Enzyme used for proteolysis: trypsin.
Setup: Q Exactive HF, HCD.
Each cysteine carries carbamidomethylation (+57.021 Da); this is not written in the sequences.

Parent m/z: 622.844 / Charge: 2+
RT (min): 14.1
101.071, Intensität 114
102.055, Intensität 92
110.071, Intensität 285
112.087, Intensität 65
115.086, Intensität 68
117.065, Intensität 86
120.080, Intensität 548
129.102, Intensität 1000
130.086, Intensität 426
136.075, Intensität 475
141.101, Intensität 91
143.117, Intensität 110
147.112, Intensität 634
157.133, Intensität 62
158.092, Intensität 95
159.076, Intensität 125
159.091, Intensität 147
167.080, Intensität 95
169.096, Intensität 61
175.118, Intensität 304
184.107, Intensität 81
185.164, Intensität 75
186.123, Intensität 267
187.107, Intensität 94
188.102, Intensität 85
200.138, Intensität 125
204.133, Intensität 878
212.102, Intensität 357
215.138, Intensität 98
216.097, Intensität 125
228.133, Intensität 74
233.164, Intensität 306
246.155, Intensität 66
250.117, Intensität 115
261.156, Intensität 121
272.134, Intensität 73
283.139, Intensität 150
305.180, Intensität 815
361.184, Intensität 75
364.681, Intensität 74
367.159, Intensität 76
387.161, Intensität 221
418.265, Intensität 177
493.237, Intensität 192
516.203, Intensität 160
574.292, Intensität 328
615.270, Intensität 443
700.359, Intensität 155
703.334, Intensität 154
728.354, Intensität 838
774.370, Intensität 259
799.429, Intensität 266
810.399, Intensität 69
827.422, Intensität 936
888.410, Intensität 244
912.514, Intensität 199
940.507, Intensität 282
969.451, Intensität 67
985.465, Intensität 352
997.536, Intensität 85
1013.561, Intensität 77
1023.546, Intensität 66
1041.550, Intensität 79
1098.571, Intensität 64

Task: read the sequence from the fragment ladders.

Precursor m/z 622.844, charge 2+, neutral mass 1243.673 Da.

y series, read from the C-terminus, starting from water plus a proton (19.018):
y1 147.112: +128.094 = K
y2 204.133: +57.021 = G
y3 305.180: +101.047 = T
y4 418.265: +113.085 = L/I
From the last y ion to the intact peptide (MH+): 826.42 = unidentified residues

b ladder as read from the N-terminus, with a proton (1.007) as the base:
b2 272.134: +271.127 = a mass that would fit D + R
b3 387.161: +115.027 = D
b4 516.203: +129.042 = E
b5 615.270: +99.067 = V
b6 728.354: +113.084 = L/I
b7 827.422: +99.068 = V
b8 940.507: +113.085 = L/I
b9 1041.550: +101.043 = T
b10 1098.571: +57.021 = G
What remains between the final b ion and the whole peptide (MH+, less water)? 128.10 = K

Partial sequence: [271.127 Da]DEVLVLTGK. L stands for leucine or isoleucine, which have the same mass.

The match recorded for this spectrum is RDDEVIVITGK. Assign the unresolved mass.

- RD: calculated 271.128, observed 271.127
The whole peptide comes to 1243.677 Da, against 1243.673 measured.

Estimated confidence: almost certain
Matched peaks:
102.055	imm. E
112.087	imm. R-NH3
129.102	y1-H2O+
130.086	y1-NH3+
147.112	y1+
159.076	int TG
186.123	y2-H2O+
187.107	y2-NH3+
204.133	y2+
215.138	int IT
272.134	b2+
305.180	y3+
364.681	b6++
387.161	b3+
418.265	y4+
516.203	b4+
615.270	b5+
700.359	a6+
728.354	b6+
799.429	a7+
810.399	b7-NH3+
827.422	b7+
912.514	a8+
940.507	b8+
1013.561	a9+
1023.546	b9-H2O+
1041.550	b9+
1098.571	b10+